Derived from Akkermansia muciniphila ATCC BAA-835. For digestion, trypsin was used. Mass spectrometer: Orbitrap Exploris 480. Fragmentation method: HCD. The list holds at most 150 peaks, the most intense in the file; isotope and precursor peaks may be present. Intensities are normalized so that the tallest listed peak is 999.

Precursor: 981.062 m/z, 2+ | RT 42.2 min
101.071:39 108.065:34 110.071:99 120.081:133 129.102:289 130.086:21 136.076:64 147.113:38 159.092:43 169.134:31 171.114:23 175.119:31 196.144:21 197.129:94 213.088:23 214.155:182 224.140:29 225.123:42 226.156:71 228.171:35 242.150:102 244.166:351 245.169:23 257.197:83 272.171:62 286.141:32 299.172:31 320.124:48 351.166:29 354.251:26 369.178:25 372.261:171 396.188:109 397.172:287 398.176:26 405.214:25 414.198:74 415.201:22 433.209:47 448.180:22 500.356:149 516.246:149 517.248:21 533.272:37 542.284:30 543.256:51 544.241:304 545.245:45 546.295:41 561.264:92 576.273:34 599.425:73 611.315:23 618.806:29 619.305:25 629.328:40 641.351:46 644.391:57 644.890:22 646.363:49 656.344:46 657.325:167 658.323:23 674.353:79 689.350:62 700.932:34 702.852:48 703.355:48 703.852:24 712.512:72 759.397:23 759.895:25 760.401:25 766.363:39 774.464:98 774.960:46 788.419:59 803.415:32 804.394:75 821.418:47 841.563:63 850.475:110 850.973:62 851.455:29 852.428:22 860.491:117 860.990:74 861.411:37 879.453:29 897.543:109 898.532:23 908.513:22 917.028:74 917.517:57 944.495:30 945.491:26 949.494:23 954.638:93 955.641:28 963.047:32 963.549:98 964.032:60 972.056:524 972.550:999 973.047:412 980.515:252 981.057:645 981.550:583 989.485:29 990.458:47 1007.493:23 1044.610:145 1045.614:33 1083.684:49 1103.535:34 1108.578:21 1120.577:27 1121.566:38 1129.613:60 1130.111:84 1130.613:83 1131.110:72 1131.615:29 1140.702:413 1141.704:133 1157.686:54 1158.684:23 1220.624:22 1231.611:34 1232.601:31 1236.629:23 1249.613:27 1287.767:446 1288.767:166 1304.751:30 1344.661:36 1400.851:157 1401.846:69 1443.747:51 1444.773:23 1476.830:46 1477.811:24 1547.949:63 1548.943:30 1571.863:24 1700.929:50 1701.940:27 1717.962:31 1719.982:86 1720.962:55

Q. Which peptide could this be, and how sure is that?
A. QLGDFLFGELELVKKPK (confidence 0.99)

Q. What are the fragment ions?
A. a1 101.071 | imm(F) 120.081 | y1-H2O 129.102 | y1-NH3 130.086 | y1 147.113 | int(LG) 171.114 | a2 214.155 | b2-H2O 224.140 | b2-NH3 225.123 | y2-H2O 226.156 | int(VK) 228.171 | b2 242.150 | y2 244.166 | y2 isotope 245.169 | int(KK) 257.197 | int(LGD) 286.141 | b3 299.172 | int(GDF) 320.124 | y3-H2O 354.251 | y3 372.261 | b4-H2O 396.188 | b4-NH3 397.172 | b4-NH3 isotope 398.176 | b4 414.198 | b4 isotope 415.201 | int(LGDF) 433.209 | y4 500.356 | a5 533.272 | b5-H2O 543.256 | b5-NH3 544.241 | b5-NH3 isotope 545.245 | b5 561.264 | y5 599.425 | y11++ 644.391 | y11++ isotope 644.890 | b6-H2O 656.344 | b6-NH3 657.325 | b6-NH3 isotope 658.323 | b6 674.353 | y12++ 700.932 | y6 712.512 | y13++ 774.464 | y13++ isotope 774.960 | b7-H2O 803.415 | b7-NH3 804.394 | b7 821.418 | y7 841.563 | b15-H2O++ 850.475 | b15-H2O++ isotope 850.973 | y15++ 860.491 | y15++ isotope 860.990 | b8-NH3 861.411 | y16-NH3++ 908.513 | y16++ 917.028 | y8 954.638 | y8 isotope 955.641 | parent-H2O++ 972.056 | parent-NH3++ 972.550 | parent-NH3++ isotope 973.047 | parent++ 981.057 | parent++ isotope 981.550 | b9-H2O 989.485 | b9-NH3 990.458 | b9 1007.493 | y9 1083.684 | b10-NH3 1103.535 | b10 1120.577 | y10 1140.702 | y10 isotope 1141.704 | b11-H2O 1231.611 | b11 1249.613 | y11 1287.767 | y11 isotope 1288.767 | y12 1400.851 | y12 isotope 1401.846 | b13-H2O 1443.747 | b14-H2O 1571.863 | b15-NH3 1700.929 | b15-NH3 isotope 1701.940 | b15 1717.962 | y15 1719.982

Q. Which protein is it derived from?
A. DNA polymerase I (polA, B2UNN5), residues 601 to 617.

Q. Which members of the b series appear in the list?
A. b2, b3, b4, b5, b6, b7, b9, b10, b11 and b15.

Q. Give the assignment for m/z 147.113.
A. The ion observed at m/z 147.113 is y1. It represents the last residue (K), charge 1+.

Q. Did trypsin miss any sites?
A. The peptide has 1, after K14.